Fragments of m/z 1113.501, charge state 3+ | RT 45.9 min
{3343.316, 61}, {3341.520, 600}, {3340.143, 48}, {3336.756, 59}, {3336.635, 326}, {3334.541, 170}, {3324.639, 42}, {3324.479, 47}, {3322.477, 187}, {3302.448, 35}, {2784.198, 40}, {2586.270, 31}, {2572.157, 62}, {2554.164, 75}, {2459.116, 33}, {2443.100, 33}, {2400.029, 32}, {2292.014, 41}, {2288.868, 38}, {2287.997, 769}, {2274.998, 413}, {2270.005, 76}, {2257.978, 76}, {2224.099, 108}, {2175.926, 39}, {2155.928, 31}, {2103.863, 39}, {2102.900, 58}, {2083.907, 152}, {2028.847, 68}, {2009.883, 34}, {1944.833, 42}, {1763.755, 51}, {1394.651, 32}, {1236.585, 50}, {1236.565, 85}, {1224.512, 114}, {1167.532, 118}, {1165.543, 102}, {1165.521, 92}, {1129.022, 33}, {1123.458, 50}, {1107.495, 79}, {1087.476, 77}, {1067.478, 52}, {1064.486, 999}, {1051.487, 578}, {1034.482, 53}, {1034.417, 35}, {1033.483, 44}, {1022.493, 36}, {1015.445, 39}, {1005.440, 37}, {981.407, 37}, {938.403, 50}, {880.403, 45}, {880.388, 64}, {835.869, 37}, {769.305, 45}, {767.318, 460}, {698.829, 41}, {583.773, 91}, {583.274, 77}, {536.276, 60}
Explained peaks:
767.318 y6
880.403 y7 +I
1064.486 y9 +PS
1165.543 y10 +T
583.274 y10++
1236.565 y11 +A
1394.651 y13 +SA
835.869 y15++ +FE
2287.997 y20
536.276 b5
938.403 b10
1051.487 b11 +I
1944.833 b18
2102.900 b20 +SA
2274.998 b22 +AT
2459.116 b24 +PS
2572.157 b25 +I
2009.883 y18-H2O
1005.440 y18-H2O++
1087.476 y19-NH3++
2270.005 y20-H2O
1033.483 b11-H2O
2155.928 b21-H2O
2257.978 b22-NH3
2554.164 b25-H2O
1107.495 p-H2O+++
583.773 y10++ M+1
1034.482 b11-H2O M+1
Match: SFTTVC(+57.02)GGAGIPYNQDFESAATPSIPM(+15.99)C(+57.02)TSR - probable
PTMs: carbamidomethylation on C6, oxidation on M27 and carbamidomethylation on C28
Source protein: Fibronectin type III domain-containing protein (D1632_13490, A0A3M7L8R7)
Neutral mass: 3337.481 Da

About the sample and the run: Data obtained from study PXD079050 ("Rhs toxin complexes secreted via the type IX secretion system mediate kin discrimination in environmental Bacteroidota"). Source organism: Chryseobacterium nematophagum. Sample details: material: culture supernatant (secreted proteins); genotype: wild type; time: overnight culture; extract: TCA precipitation. Proteins were proteolysed with trypsin. Instrument of acquisition: timsTOF HT.